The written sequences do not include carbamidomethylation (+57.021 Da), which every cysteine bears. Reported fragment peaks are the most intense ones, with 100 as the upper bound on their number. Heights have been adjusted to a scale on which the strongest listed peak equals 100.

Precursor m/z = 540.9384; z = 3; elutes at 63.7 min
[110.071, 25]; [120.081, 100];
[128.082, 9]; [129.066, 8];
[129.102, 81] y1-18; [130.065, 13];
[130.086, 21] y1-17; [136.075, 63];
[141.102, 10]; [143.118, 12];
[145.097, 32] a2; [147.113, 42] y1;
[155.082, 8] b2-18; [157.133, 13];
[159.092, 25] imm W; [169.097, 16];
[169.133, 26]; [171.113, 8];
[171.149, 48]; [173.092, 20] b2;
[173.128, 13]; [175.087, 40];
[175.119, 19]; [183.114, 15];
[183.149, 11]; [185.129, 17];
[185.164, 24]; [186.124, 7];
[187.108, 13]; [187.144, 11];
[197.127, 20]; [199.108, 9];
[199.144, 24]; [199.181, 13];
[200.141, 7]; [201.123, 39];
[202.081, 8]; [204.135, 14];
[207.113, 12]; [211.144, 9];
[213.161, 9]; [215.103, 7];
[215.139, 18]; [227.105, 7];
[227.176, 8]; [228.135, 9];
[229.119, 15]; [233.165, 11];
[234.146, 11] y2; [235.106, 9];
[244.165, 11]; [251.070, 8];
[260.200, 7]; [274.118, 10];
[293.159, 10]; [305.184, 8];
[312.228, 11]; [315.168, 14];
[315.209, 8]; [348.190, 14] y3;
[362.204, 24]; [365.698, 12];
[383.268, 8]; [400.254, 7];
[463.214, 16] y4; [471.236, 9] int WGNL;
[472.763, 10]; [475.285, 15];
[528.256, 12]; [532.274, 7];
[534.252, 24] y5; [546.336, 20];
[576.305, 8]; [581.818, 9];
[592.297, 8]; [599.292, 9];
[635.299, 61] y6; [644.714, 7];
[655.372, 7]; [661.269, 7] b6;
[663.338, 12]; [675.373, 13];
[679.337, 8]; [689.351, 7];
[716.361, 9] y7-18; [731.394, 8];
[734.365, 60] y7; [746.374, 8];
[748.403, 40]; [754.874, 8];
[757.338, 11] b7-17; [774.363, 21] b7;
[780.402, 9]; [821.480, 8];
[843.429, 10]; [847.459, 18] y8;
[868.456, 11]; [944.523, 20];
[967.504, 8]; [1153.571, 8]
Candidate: TAMWGNLLVTADNSK
Conf.: high
Also possible: -
Mods: none
Molecular formula: C70H113N19O23S
Monoisotopic mass: 1619.7977 Da
Error: -2.7 ppm
Explained intensity: 29%
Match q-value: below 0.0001
Neutral mass: 1619.793 Da
Residues the ladder does not order: T1-A2, M3-N6

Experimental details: Species in the dataset: Homo sapiens and Mus musculus. Conditions of this sample: strain: C57BL/6; material: cerebellum; genotype: wild type; extract: whole tissue lysate (8 M urea); method: Orbitrap Exploris 480. The proteins were cleaved with trypsin. Dissociation method: HCD.